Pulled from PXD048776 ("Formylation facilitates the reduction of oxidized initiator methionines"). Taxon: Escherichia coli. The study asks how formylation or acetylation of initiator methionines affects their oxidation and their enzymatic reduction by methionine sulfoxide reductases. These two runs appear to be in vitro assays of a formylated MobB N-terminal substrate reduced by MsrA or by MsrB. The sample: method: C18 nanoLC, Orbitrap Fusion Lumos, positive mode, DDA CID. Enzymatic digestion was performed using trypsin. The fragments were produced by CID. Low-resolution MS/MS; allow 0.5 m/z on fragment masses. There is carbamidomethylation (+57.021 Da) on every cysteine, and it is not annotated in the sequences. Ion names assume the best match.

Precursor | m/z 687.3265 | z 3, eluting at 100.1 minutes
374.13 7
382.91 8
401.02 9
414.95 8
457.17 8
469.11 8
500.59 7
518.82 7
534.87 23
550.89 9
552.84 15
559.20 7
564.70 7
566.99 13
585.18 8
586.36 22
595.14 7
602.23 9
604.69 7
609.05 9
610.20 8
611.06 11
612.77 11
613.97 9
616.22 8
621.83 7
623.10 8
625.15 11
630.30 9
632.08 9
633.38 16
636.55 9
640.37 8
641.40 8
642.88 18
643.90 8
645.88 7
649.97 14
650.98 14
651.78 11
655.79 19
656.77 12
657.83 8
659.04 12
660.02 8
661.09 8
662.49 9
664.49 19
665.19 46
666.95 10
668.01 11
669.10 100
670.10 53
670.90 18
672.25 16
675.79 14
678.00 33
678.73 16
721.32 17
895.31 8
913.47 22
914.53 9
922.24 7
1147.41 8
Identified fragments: y7^2+ 457.17, y10^2+ +SEI 621.83, b6 721.32, b10 1147.41, b11^2+ +Y 655.79, b15^2+ 922.24, y7-H2O 895.31, y7 or y15^2+ 913.47
Candidates: {"YAPFEIPSEIYAQW[Dioxidation]DAK": "outside chance, 35%"}
Precursor neutral mass: 2058.958 Da